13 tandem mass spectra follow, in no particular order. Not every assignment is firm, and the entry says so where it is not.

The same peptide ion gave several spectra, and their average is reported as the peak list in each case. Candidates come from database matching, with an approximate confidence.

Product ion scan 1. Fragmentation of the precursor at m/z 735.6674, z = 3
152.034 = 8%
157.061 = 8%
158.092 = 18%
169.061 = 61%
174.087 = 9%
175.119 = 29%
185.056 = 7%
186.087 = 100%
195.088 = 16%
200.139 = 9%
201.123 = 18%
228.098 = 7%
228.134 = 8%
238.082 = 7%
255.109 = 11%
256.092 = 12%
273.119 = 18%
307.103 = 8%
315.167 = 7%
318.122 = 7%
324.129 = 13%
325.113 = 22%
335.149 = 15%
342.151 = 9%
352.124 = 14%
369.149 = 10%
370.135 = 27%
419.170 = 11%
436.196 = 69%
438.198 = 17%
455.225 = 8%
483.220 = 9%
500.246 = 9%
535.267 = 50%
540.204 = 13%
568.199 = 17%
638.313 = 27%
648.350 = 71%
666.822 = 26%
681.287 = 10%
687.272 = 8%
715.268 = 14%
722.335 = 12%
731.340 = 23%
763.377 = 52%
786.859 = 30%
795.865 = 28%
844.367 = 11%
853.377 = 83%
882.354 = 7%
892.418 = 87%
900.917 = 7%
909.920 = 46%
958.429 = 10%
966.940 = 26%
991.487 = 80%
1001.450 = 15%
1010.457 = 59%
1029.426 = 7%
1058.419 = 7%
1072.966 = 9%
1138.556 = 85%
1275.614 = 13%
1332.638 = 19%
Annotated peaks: 175.119 -> y1 +R, 335.149 -> y2 +C[Carbamidomethyl], 436.196 -> y3 +T, 535.267 -> y4 +V, 648.350 -> y5 +L, 763.377 -> y6 +D, 892.418 -> y7 +E, 991.487 -> y8 +V, 1138.556 -> y9 +F, 1275.614 -> y10 +H, 638.313 -> y10 2+, 1332.638 -> y11 +G, 666.822 -> y11 2+, 731.340 -> y12 2+ +E, 795.865 -> y13 2+ +E, 853.377 -> y14 2+ +D, 909.920 -> y15 2+ +L, 966.940 -> y16 2+ +N, 1010.457 -> y17 2+ +S, 186.087 -> b2 +AN, 273.119 -> b3 +S, 500.246 -> b5 +NL, 318.122 -> y2-NH3, 419.170 -> y3-NH3, 438.198 -> y7-NH3 2+, 722.335 -> y12-H2O 2+, 786.859 -> y13-H2O 2+, 844.367 -> y14-H2O 2+, 900.917 -> y15-H2O 2+, 958.429 -> y16-NH3 2+, 1001.450 -> y17-H2O 2+, 169.061 -> b2-NH3, 255.109 -> b3-H2O, 256.092 -> b3-NH3, 369.149 -> b4-H2O, 370.135 -> b4-NH3, 483.220 -> b5-NH3, 158.092 -> a2, 195.088 -> int. GH, 200.139 -> int. NL-CO, 201.123 -> int. VT, 228.134 -> int. NL, 315.167 -> int. SNL, 324.129 -> int. EGH, 342.151 -> int. GHF
Leading candidate: ANSNLDEEGHFVEDLVTC[Carbamidomethyl]R
Probability correct: 99%
Elemental formula: C91H141N27O35S
Theoretical neutral mass: 2203.9804 Da
Matched intensity: 88%
Bond coverage: 17 of 18
Source protein: DNA-directed RNA polymerase subunit beta (rpoB, P0A8V2)

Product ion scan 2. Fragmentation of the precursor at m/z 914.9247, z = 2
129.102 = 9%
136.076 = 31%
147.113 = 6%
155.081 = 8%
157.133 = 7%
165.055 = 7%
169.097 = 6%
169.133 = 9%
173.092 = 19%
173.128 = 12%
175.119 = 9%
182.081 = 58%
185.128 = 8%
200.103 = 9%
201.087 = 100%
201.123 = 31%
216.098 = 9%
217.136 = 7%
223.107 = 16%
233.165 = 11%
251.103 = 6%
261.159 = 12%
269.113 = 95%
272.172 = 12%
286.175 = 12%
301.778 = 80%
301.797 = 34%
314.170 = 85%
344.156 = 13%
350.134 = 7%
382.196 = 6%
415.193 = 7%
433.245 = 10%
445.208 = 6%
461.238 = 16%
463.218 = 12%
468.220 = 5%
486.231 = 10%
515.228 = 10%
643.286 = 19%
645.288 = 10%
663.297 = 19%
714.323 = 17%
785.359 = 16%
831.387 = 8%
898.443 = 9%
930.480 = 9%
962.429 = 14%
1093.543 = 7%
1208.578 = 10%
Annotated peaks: 182.081 -> y1 +Y, 269.113 -> y2 +S, 382.196 -> y3 +L, 201.087 -> b2 +AE, 314.170 -> b3 +I, 461.238 -> b4 +F, 663.297 -> b6 +SD, 831.387 -> b8 +PA, 962.429 -> b9 +M, 251.103 -> y2-H2O, 645.288 -> b6-H2O, 173.092 -> a2, 286.175 -> a3, 433.245 -> a4, 157.133 -> int. AL-CO, 169.097 -> int. PA, 173.128 -> int. LS-CO, 185.128 -> int. AL, 200.103 -> int. QA, 201.123 -> int. LS, 216.098 -> int. SQ, 233.165 -> int. IF-CO, 261.159 -> int. IF, 344.156 -> int. SQQ, 350.134 -> int. FSD, 415.193 -> int. SQQA, 463.218 -> int. IFSD, 515.228 -> int. PAMSQ, 643.286 -> int. PAMSQQ, 136.076 -> Y immonium
Leading candidate: AEIFSDPAMSQQAALSY
Probability correct: 99%
Elemental formula: C80H121N19O28S
Theoretical neutral mass: 1827.8349 Da
Matched intensity: 70%
Bond coverage: 9 of 16
Source protein: Translocation and assembly module subunit TamB (tamB, P39321)

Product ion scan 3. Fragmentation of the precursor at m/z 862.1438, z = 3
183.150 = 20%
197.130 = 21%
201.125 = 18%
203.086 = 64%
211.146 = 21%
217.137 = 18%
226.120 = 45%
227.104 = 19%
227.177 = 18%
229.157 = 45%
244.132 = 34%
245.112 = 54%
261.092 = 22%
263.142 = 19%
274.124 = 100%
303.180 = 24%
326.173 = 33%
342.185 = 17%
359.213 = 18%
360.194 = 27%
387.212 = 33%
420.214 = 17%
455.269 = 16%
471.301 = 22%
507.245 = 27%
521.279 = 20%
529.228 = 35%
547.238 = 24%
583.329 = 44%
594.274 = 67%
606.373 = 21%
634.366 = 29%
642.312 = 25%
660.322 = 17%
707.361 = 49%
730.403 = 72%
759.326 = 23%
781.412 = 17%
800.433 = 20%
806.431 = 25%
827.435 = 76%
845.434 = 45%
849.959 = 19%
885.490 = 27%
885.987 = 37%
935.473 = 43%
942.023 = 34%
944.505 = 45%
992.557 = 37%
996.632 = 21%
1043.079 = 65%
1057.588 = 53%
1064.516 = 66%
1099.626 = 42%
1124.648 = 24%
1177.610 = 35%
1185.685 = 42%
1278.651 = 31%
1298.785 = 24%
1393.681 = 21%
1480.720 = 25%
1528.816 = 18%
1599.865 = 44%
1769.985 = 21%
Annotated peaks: 303.180 -> y2 +QR, 730.403 -> y5 +WLQ, 845.434 -> y6 +D, 944.505 -> y7 +V, 1057.588 -> y8 +L, 1185.685 -> y9 +K, 1528.816 -> y12 +DDI, 1599.865 -> y13 +A, 800.433 -> y13 2+, 849.959 -> y14 2+ +V, 1769.985 -> y15 +A, 885.490 -> y15 2+, 942.023 -> y16 2+ +L, 992.557 -> y17 2+ +T, 1043.079 -> y18 2+ +T, 1099.626 -> y19 2+ +L, 203.086 -> b2 +AM, 274.124 -> b3 +A, 387.212 -> b4 +L, 583.329 -> b6-H2O, 359.213 -> a4, 227.177 -> int. LL, 885.987 -> y15 2+ isotope
Leading candidate: AMALLTTLAVADDIKLVDWLQQR
Probability correct: 99%
Elemental formula: C116H194N30O34S
Theoretical neutral mass: 2583.4094 Da
Matched intensity: 43%
Bond coverage: 16 of 22

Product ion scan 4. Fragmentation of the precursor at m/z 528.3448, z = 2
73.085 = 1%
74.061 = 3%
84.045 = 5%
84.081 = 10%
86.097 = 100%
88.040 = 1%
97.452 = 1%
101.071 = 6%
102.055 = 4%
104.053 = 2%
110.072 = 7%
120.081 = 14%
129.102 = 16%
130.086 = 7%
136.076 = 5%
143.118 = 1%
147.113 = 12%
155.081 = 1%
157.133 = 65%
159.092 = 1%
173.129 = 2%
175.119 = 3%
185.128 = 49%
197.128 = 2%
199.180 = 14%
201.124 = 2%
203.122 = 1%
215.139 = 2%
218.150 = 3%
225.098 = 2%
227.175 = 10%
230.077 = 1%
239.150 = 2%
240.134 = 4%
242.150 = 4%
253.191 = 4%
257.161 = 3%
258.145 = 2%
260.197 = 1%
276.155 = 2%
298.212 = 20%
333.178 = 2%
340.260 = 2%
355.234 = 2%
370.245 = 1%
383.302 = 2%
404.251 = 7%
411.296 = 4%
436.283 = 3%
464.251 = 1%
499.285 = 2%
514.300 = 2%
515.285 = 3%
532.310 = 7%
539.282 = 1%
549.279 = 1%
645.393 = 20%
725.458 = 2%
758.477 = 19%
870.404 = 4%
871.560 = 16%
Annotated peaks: 147.113 -> y1 +K, 276.155 -> y2 +E, 404.251 -> y3 +K, 532.310 -> y4 +Q, 645.393 -> y5 +L, 758.477 -> y6 +L, 871.560 -> y7 +L, 436.283 -> y7 2+, 185.128 -> b2 +AL, 298.212 -> b3 +L, 411.296 -> b4 +L, 129.102 -> y1-H2O, 130.086 -> y1-NH3, 258.145 -> y2-H2O, 514.300 -> y4-H2O, 515.285 -> y4-NH3, 157.133 -> a2, 383.302 -> a4, 199.180 -> int. LL-CO, 227.175 -> int. LL, 242.150 -> int. LQ, 257.161 -> int. QK, 340.260 -> int. LLL, 355.234 -> int. LLQ, 370.245 -> int. LQK, 499.285 -> int. LQKE, 84.045 -> E-H2O immonium, 84.081 -> K-NH3 immonium, 86.097 -> L/I immonium, 101.071 -> Q immonium, 102.055 -> E immonium
Leading candidate: ALLLLQKEK
Probability correct: 99%
Elemental formula: C49H90N12O13
Theoretical neutral mass: 1054.6750 Da
Matched intensity: 84%
Bond coverage: 7 of 8
Source protein: Lipoprotein 28 (nlpA, P04846)

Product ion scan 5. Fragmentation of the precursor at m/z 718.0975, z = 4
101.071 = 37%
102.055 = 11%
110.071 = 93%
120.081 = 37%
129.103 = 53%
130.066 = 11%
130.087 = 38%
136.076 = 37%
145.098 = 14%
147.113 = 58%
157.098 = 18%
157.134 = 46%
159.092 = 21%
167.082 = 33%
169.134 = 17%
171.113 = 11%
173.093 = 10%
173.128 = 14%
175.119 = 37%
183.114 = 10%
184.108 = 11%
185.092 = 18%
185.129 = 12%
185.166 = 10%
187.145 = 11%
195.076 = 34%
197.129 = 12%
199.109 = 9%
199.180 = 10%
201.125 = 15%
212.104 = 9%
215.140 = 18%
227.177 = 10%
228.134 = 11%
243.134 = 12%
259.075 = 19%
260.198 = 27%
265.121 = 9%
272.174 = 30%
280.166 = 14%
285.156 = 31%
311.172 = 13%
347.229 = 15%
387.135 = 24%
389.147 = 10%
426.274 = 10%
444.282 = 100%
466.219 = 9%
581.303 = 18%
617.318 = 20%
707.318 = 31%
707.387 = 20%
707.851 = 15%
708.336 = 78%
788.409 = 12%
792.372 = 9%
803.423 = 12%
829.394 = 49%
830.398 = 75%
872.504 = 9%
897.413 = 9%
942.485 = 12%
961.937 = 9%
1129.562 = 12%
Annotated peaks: 147.113 -> y1 +K, 260.198 -> y2 +L, 347.229 -> y3 +S, 444.282 -> y4 +P, 872.504 -> y8, 185.129 -> b2 +AL, 129.103 -> y1-H2O, 130.087 -> y1-NH3, 426.274 -> y4-H2O, 157.134 -> a2, 101.071 -> Q immonium, 102.055 -> E immonium, 110.071 -> H immonium, 120.081 -> F immonium
Leading candidate: ALC[Carbamidomethyl]KQM[Oxidation]QAECTFTNHAFDSLIPSLK
Probability correct: 90%
Elemental formula: C124H197N33O39S3
Theoretical neutral mass: 2868.3609 Da
Matched intensity: 36%
Bond coverage: 6 of 24
Source protein: ABC transporter arginine-binding protein 1 (artJ, P30860)

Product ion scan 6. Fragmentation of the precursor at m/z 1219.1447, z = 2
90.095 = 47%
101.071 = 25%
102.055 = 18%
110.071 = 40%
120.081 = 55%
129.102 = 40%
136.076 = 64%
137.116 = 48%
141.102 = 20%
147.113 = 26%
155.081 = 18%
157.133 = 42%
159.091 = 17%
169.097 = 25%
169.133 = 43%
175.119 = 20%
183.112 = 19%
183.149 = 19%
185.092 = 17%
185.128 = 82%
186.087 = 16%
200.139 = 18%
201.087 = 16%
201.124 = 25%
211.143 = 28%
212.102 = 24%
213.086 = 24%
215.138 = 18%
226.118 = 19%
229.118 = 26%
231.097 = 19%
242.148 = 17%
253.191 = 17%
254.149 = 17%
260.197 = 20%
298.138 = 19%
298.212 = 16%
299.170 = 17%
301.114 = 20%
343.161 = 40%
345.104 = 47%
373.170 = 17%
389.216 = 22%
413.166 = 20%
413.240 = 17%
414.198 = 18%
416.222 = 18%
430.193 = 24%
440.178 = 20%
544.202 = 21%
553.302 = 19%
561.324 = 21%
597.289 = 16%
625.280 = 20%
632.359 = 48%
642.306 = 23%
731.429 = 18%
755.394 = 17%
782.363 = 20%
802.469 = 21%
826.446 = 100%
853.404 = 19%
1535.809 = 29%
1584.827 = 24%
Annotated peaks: 147.113 -> y1 +K, 260.197 -> y2 +I, 561.324 -> y5 +TAE, 632.359 -> y6 +A, 731.429 -> y7 +V, 802.469 -> y8 +A, 185.128 -> b2 +AL, 298.212 -> b3 +L, 413.240 -> b4 +D, 642.306 -> b6 +NN[Deamidated], 755.394 -> b7 +I, 129.102 -> y1-H2O, 625.280 -> b6-NH3, 157.133 -> a2, 242.148 -> int. AVA, 301.114 -> int. NDA, 343.161 -> int. LDN, 345.104 -> int. DNN[Deamidated], 373.170 -> int. ATAE, 553.302 -> int. PVINE, 102.055 -> E immonium
Leading candidate: ALLDNN[Deamidated]IVPVINENDAVATAEIK
Probability correct: 50%
Runners-up: ALLDN[Deamidated]NIVPVINENDAVATAEIK, 45%
Source protein: Glutamate 5-kinase (proB, P0A7B5)

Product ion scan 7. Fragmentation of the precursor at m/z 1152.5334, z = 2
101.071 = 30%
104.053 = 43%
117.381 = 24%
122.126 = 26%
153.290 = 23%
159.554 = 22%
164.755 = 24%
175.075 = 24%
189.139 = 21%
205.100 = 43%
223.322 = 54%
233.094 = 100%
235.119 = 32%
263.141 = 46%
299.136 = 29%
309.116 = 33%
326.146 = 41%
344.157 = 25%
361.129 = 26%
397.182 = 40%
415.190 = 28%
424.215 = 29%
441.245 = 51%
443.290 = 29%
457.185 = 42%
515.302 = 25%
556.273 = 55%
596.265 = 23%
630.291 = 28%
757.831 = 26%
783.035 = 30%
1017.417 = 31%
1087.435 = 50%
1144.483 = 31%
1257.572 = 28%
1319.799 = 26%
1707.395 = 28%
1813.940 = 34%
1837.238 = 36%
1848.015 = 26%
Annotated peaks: 263.141 -> y2 +ML, 441.245 -> b5, 556.273 -> b6 +D, 1087.435 -> b11, 1144.483 -> b12 +G, 1257.572 -> b13 +L, 424.215 -> b5-NH3, 344.157 -> int. GNAT, 101.071 -> Q immonium, 104.053 -> M immonium
Leading candidate: AALNADC[Carbamidomethyl]DGQAGLQELAGNATML
Probability correct: 90%
Elemental formula: C93H154N28O36S2
Theoretical neutral mass: 2303.0522 Da
Matched intensity: 28%
Bond coverage: 6 of 22
Source protein: 1,4-dihydroxy-2-naphthoyl-CoA synthase (menB, P0ABU0)

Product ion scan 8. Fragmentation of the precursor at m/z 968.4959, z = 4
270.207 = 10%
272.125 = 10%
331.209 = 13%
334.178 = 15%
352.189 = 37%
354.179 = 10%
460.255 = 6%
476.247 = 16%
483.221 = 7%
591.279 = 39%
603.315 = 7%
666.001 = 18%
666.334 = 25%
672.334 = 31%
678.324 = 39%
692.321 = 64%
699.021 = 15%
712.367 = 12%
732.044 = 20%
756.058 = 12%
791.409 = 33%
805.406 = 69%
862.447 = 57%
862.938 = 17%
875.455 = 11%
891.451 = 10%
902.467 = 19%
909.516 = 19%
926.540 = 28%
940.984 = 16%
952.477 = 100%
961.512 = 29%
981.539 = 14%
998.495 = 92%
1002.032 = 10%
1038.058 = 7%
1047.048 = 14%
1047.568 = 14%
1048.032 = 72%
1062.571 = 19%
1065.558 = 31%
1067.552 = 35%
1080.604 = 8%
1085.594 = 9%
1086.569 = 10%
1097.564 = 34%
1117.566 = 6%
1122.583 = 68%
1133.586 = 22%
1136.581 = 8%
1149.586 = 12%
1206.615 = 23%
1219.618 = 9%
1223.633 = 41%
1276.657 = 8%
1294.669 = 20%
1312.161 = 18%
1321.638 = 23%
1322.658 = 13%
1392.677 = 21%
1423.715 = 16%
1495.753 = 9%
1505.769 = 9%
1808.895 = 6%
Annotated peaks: 331.209 -> y3 +GVR, 460.255 -> y4 +E, 678.324 -> y6 +SM, 791.409 -> y7 +L, 862.447 -> y8 +A, 961.512 -> y9 +V, 1062.571 -> y10 +T, 1149.586 -> y11 +S, 1206.615 -> y12 +G, 1321.638 -> y13 +D, 1392.677 -> y14 +A, 1505.769 -> y15 +L, 1808.895 -> y18 +TAM, 603.315 -> b6, 926.540 -> b9 +PLL, 354.179 -> int. PQQ, 1322.658 -> y13 isotope
Leading candidate: ALPTYGPLLPAAVTSAN[Deamidated]PQQATAMLADGSTVALSMEGVR
Probability correct: 90%
Elemental formula: C168H276N44O56S2
Theoretical neutral mass: 3869.9543 Da
Matched intensity: 23%
Bond coverage: 15 of 38
Source protein: Penicillin-binding protein 1A (mrcA, P02918)

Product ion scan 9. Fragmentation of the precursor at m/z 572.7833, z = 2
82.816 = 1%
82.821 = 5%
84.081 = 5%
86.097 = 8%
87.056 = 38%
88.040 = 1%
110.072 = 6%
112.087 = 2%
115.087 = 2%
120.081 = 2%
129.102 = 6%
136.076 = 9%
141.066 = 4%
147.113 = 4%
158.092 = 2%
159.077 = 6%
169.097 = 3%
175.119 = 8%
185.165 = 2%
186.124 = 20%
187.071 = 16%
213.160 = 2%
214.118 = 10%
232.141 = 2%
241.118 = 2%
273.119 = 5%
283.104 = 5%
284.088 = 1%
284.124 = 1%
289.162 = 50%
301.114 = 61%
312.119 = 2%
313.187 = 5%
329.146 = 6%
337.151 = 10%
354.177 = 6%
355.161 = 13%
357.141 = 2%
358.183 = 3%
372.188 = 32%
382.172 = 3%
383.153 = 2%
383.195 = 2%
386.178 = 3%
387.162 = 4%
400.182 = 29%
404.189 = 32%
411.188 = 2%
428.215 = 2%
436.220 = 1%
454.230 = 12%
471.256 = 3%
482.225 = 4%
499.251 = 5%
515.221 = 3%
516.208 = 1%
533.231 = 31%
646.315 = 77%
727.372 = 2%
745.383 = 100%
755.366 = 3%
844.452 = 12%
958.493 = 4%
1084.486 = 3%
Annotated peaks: 175.119 -> y1 +R, 232.141 -> y2 +G, 289.162 -> y3 +G, 404.189 -> y4 +N[Deamidated], 533.231 -> y5 +E, 646.315 -> y6 +L, 745.383 -> y7 +V, 844.452 -> y8 +V, 958.493 -> y9 +N, 187.071 -> b2 +AD, 301.114 -> b3 +N, 400.182 -> b4 +V, 499.251 -> b5 +V, 158.092 -> y1-NH3, 386.178 -> y4-H2O, 387.162 -> y4-NH3, 515.221 -> y5-H2O, 516.208 -> y5-NH3, 727.372 -> y7-H2O, 283.104 -> b3-H2O, 284.088 -> b3-NH3, 382.172 -> b4-H2O, 383.153 -> b4-NH3, 482.225 -> b5-NH3, 159.077 -> a2, 273.119 -> a3, 372.188 -> a4, 471.256 -> a5, 185.165 -> int. VL-CO, 186.124 -> int. NV-CO, 213.160 -> int. VL, 214.118 -> int. NV, 313.187 -> int. NVV, 329.146 -> int. DNV, 428.215 -> int. DNVV, 86.097 -> L/I immonium, 87.056 -> N immonium, 88.040 -> D immonium, 112.087 -> R-NH3 immonium
Leading candidate: ADNVVLEN[Deamidated]GGR
Probability correct: 99%
Elemental formula: C46H77N15O19
Theoretical neutral mass: 1143.5520 Da
Matched intensity: 85%
Bond coverage: 9 of 10
Source protein: Antigen 43 (flu, P39180)

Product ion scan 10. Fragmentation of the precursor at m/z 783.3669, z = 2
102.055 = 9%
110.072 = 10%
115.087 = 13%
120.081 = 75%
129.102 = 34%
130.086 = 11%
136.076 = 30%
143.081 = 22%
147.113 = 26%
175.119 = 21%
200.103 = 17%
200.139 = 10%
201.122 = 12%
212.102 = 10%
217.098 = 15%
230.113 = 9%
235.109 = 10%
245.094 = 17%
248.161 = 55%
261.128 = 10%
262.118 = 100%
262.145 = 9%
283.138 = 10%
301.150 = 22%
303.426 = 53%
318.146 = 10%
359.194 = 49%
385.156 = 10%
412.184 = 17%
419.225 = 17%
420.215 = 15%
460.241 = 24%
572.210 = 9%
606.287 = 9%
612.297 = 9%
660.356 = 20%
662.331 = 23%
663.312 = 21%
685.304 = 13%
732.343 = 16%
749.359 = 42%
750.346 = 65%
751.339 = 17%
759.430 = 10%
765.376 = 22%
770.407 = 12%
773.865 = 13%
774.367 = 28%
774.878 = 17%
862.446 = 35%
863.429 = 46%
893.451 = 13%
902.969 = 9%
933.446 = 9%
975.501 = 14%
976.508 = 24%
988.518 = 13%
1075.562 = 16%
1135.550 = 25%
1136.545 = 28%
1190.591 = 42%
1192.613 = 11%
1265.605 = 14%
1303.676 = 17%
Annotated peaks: 147.113 -> y1 +K, 248.161 -> y2 +T, 420.215 -> y4 +GN[Deamidated], 606.287 -> y5 +W, 663.312 -> y6 +G, 750.346 -> y7 +S, 863.429 -> y8 +I, 976.508 -> y9 +L, 1136.545 -> y10 +C[Carbamidomethyl], 1265.605 -> y11 +E, 143.081 -> b2 +AA, 200.103 -> b3 +G, 301.150 -> b4 +T, 129.102 -> y1-H2O, 130.086 -> y1-NH3, 732.343 -> y7-H2O, 283.138 -> b4-H2O, 412.184 -> b5-H2O, 572.210 -> b6-H2O, 685.304 -> b7-H2O, 115.087 -> a2, 774.367 -> parent-H2O 2+, 212.102 -> int. AGT-H2O, 230.113 -> int. AGT, 102.055 -> E immonium, 751.339 -> y7 isotope, 774.878 -> parent-H2O 2+ isotope
Leading candidate: AAGTEC[Carbamidomethyl]LISGWGN[Deamidated]TK
Probability correct: 99%
Elemental formula: C66H104N18O24S
Theoretical neutral mass: 1564.7192 Da
Matched intensity: 41%
Bond coverage: 12 of 14

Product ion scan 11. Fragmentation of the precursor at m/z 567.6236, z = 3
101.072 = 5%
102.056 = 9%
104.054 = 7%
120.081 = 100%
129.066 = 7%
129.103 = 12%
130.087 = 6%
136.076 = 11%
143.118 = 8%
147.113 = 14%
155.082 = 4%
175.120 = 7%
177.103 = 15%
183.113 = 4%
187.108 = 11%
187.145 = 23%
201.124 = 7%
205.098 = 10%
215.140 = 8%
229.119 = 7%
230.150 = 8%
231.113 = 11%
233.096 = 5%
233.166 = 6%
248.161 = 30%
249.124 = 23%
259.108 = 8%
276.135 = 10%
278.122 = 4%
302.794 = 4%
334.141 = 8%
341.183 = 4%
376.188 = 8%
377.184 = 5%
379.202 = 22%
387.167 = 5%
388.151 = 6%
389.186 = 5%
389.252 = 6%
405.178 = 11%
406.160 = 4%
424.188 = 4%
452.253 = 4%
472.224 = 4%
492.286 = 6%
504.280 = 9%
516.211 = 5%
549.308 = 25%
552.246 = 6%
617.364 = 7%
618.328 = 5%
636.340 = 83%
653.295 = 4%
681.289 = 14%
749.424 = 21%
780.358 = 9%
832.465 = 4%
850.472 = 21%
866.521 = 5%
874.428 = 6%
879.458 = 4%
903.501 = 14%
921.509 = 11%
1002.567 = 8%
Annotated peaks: 147.113 -> y1 +K, 248.161 -> y2 +T, 379.202 -> y3 +M, 492.286 -> y4 +L, 549.308 -> y5 +G, 636.340 -> y6 +S, 749.424 -> y7 +I, 850.472 -> y8 +T, 921.509 -> y9 +A, 129.066 -> b2 +AG, 276.135 -> b3 +F, 405.178 -> b4 +E, 552.246 -> b5 +F, 681.289 -> b6 +E, 780.358 -> b7 +V, 129.103 -> y1-H2O, 130.087 -> y1-NH3, 230.150 -> y2-H2O, 618.328 -> y6-H2O, 832.465 -> y8-H2O, 903.501 -> y9-H2O, 452.253 -> y9-H2O 2+, 1002.567 -> y10-H2O, 387.167 -> b4-H2O, 101.072 -> a2, 377.184 -> a4, 653.295 -> a6, 177.103 -> int. GF-CO, 183.113 -> int. IS-H2O, 187.145 -> int. TI-CO, 201.124 -> int. IS, 205.098 -> int. GF, 215.140 -> int. TI, 229.119 -> int. EV, 233.096 -> int. MT, 334.141 -> int. GFE, 376.188 -> int. FEV, 388.151 -> int. EFE-H2O, 389.186 -> int. SGLM, 406.160 -> int. EFE, 424.188 -> int. FEF, 102.056 -> E immonium, 104.054 -> M immonium, 120.081 -> F immonium
Leading candidate: AGFEFEVATISGLMTK
Probability correct: 99%
Elemental formula: C77H121N17O24S
Theoretical neutral mass: 1699.8491 Da
Matched intensity: 80%
Bond coverage: 14 of 15
Source protein: Protein/nucleic acid deglycase 1 (hchA, P31658)

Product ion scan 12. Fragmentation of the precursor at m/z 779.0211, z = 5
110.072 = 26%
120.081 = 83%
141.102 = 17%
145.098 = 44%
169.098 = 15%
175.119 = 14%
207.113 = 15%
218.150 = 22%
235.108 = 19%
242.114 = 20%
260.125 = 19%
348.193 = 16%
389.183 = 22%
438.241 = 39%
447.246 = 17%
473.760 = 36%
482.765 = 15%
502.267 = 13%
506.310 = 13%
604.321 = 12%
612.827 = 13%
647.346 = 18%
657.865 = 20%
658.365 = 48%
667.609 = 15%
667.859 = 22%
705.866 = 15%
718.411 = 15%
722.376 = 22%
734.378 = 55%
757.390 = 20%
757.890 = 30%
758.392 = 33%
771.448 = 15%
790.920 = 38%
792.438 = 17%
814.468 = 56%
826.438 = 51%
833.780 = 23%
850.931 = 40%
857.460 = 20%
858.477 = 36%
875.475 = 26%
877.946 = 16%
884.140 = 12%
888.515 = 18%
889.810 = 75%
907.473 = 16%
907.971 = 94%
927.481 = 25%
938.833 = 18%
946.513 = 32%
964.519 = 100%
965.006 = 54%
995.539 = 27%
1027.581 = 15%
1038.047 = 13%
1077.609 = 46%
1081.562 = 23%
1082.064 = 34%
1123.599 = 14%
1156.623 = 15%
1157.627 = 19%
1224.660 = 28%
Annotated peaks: 218.150 -> y2 +AK, 814.468 -> y8, 1027.581 -> y10 +NV, 1156.623 -> y11 +E, 647.346 -> y12 2+ +H, 1157.627 -> y22 2+, 833.780 -> y25 3+ +GGA, 857.460 -> y26 3+ +A, 889.810 -> y27 3+ +P, 938.833 -> y28 3+ +F, 506.310 -> b5, 792.438 -> b9, 447.246 -> b10 2+ +T, 964.519 -> b11 +A, 482.765 -> b11 2+, 1077.609 -> b12 +I, 875.475 -> b10-H2O, 438.241 -> b10-H2O 2+, 946.513 -> b11-H2O, 473.760 -> b11-H2O 2+, 141.102 -> int. PA-CO, 169.098 -> int. PA, 110.072 -> H immonium, 120.081 -> F immonium
Leading candidate: AIAHLGGTATAIFPAGGATGEHLVSLLAHENVPVATVEAK
Probability correct: 90%
Elemental formula: C174H280N48O53
Theoretical neutral mass: 3890.0690 Da
Matched intensity: 42%
Bond coverage: 14 of 39

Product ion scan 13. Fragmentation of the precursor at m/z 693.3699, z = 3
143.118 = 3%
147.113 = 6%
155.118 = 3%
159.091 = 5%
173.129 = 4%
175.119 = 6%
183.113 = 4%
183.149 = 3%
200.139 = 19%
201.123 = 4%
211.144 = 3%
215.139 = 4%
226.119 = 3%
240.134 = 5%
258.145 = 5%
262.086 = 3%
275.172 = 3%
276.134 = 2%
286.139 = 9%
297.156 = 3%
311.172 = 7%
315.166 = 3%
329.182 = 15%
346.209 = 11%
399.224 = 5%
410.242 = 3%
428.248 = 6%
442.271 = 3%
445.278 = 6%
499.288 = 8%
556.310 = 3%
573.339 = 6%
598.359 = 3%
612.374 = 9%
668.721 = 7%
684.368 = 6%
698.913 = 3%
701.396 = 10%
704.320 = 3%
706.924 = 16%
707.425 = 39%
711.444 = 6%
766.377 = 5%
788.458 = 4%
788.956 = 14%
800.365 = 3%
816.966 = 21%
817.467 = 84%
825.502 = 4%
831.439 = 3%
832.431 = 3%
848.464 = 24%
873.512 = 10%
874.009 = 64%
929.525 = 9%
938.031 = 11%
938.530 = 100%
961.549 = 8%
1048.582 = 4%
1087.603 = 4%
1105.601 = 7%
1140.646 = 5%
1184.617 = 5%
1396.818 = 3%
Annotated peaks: 147.113 -> y1 +K, 275.172 -> y2 +Q, 346.209 -> y3 +A, 445.278 -> y4 +V, 573.339 -> y5 +Q, 701.396 -> y6 +Q, 848.464 -> y7 +F, 961.549 -> y8 +L, 1048.582 -> y9 +S, 1105.601 -> y10 +G, 315.166 -> b3 +ADK, 428.248 -> b4 +I, 499.288 -> b5 +A, 612.374 -> b6 +I, 711.444 -> b7 +V, 258.145 -> y2-NH3, 329.182 -> y3-NH3, 556.310 -> y5-NH3, 684.368 -> y6-NH3, 831.439 -> y7-NH3, 297.156 -> b3-H2O, 410.242 -> b4-H2O, 399.224 -> int. AIVN[Deamidated], 832.431 -> y7-NH3 isotope
Leading candidate: ADKIAIVN[Deamidated]M[Oxidation]GSLFQQVAQK
Probability correct: 98%
Elemental formula: C91H152N24O29S
Theoretical neutral mass: 2077.0878 Da
Matched intensity: 24%
Bond coverage: 15 of 18
Source protein: Chaperone protein Skp (skp, P0AEU7)

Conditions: Sample species: Escherichia coli. Fragmented by HCD.